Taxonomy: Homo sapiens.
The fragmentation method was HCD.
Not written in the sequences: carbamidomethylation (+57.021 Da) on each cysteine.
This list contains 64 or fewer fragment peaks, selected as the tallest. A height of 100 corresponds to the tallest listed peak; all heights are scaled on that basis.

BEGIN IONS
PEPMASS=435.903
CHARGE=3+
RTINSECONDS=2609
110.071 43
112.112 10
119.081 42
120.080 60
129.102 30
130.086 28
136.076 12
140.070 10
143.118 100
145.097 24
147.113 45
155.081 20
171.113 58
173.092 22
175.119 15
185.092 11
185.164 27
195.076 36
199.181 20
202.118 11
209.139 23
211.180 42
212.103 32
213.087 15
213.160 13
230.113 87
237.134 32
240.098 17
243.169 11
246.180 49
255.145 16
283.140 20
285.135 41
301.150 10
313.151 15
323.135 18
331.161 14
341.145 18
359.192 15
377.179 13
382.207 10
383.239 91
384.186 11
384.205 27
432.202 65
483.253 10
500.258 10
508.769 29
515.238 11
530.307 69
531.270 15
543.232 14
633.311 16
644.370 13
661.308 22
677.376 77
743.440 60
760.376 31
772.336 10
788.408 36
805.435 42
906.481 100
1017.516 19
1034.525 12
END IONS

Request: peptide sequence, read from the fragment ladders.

Precursor m/z = 435.903, charge = 3+, neutral mass = 1304.687 Da.

The y-ion series, read from the C-terminus, with a start of 19.018 (water plus a proton):
y1 147.113: +128.095 = K
y2 246.180: +99.067 = V
y3 383.239: +137.059 = H
y4 530.307: +147.068 = F
y5 677.376: +147.069 = F
y6 805.435: +128.059 = Q
y7 906.481: +101.046 = T
From the last y ion to the intact peptide (MH+): 399.21 = an open gap

Partial sequence: [399.21]TQFFHVK.

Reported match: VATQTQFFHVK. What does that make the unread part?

VATQ accounts for the 399.21 gap (calc. 399.212).
The whole peptide comes to 1304.688 Da, against 1304.687 measured.

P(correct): 99%
Marked peaks: 147.11: y1, 246.18: y2, 383.24: y3, 530.31: y4, 677.38: y5, 805.44: y6, 906.48: y7, 171.11: b2, 129.10: y1-H2O, 130.09: y1-NH3, 788.41: y6-NH3, 1017.52: y8-NH3, 508.77: y8-H2O^2, 382.21: b4-H2O, 483.25: b5-H2O, 143.12: a2, 145.10: AT-CO internal, 155.08: AT-H2O internal, 173.09: AT internal, 202.12: TQ-CO internal, 209.14: HV-CO internal, 212.10: TQ-H2O internal, 230.11: TQ internal, 237.13: HV internal, 283.14: ATQ-H2O internal, 285.14: FH internal, 301.15: ATQ internal, 313.15: TQT-H2O internal, 331.16: TQT internal, 377.18: TQF internal, 384.21: FHV internal, 432.20: FFH internal, 531.27: FFHV internal, 110.07: imm(H), 120.08: imm(F)